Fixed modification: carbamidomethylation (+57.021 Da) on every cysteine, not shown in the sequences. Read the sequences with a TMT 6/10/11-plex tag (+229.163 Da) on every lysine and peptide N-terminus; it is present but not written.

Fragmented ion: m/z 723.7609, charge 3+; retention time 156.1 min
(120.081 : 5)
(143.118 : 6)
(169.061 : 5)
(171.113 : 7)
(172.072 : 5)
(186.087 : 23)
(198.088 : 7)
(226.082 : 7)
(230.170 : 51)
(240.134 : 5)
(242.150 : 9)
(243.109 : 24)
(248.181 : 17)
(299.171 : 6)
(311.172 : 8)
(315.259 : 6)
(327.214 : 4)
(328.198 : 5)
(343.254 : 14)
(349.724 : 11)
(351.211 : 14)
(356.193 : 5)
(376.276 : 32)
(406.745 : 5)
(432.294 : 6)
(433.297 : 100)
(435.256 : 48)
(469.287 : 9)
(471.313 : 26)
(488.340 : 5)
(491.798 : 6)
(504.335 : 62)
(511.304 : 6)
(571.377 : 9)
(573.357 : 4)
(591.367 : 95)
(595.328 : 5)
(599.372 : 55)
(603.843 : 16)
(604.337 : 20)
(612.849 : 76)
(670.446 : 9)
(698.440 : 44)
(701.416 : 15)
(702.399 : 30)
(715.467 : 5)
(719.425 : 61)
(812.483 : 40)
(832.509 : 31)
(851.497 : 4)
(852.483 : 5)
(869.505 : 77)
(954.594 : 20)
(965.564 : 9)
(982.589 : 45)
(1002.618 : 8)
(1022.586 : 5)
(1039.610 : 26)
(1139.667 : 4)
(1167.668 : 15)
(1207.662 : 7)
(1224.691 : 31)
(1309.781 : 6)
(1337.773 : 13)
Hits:
1. LQQVNGLGQGLIQSAGK	confident
PTMs: only the fixed ones | Calculated mass: 2168.2683 Da | Precursor mass error: -3.4 ppm | Bonds covered: 16 of 16 | Protein: Microtubule-actin cross-linking factor 1, isoforms 6/7 (MACF1, O94854) | Location: 1418-1434 | Observed mass: 2168.261 Da | Order taken from the database: none
Ion assignments: 143.118 [int GL-CO], 171.113 [int GL], 172.072 [int NG], 186.087 [int GQ], 230.170 [intact tag], 242.150 [int IQ], 243.109 [int GQG], 299.171 [int LGQ], 315.259 [a1], 343.254 [b1], 351.211 [y5-H2O++], 356.193 [int QQV], 376.276 [y1], 433.297 [y2], 471.313 [b2], 504.335 [y3], 571.377 [a3], 573.357 [y4-H2O], 591.367 [y4], 599.372 [b3], 670.446 [a4], 698.440 [b4], 701.416 [y5-H2O], 702.399 [y5-NH3], 719.425 [y5], 812.483 [b5], 832.509 [y6], 851.497 [b6-H2O], 852.483 [b6-NH3], 869.505 [b6], 954.594 [a7], 965.564 [b7-NH3], 982.589 [b7], 1002.618 [y8], 1022.586 [b8-NH3], 1039.610 [b8], 1139.667 [a9], 1167.668 [b9], 1207.662 [b10-NH3], 1224.691 [b10], 1309.781 [a11], 1337.773 [b11]

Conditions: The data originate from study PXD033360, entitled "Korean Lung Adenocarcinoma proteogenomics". Species of origin: Homo sapiens. Sample conditions: material: lung tissue; clinical group: never-smoker lung adenocarcinoma without EGFR or ALK alteration; extract: tryptic peptides, high-pH reversed-phase fraction, global proteome; fraction: 19. Protein cleavage by trypsin. Fragmentation was carried out by HCD, with Q Exactive as the instrument.